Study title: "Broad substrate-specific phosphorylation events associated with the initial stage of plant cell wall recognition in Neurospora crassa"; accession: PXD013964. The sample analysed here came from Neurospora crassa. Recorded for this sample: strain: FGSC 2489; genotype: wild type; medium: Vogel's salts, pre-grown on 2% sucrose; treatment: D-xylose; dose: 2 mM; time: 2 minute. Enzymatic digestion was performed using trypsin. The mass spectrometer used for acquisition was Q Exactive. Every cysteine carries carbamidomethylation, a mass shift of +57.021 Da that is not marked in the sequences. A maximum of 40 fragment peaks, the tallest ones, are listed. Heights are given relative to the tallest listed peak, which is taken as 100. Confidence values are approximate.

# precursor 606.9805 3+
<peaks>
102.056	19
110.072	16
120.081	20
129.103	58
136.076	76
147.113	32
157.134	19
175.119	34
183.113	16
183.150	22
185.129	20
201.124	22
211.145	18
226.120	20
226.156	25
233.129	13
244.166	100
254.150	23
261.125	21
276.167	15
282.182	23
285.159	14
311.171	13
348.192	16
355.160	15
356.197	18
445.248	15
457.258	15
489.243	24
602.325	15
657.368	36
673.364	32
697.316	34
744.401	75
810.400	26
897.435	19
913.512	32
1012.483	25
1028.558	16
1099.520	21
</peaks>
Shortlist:
  YPLAYAPQEVAEKDPK: 90%
Calculated monoisotopic mass: 1817.9200 Da
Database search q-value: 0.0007
From protein: Glutathione S-transferase (gst-3, V5ILD3)
Protein positions: 43-58
Species: Neurospora crassa
Observed mass: 1817.920 Da
Order taken from the database: Y1-P2, L3-A4, Y5-D14
Fragment ions:
m/z 147.113: y1
m/z 244.166: y2
m/z 261.125: b2
m/z 445.248: b4
m/z 129.103: y1-H2O
m/z 226.156: y2-H2O
m/z 356.197: b3-H2O
m/z 233.129: a2
m/z 282.182: internal PLA
m/z 348.192: internal LAY
m/z 355.160: internal PQE
m/z 102.056: E immonium
m/z 136.076: Y immonium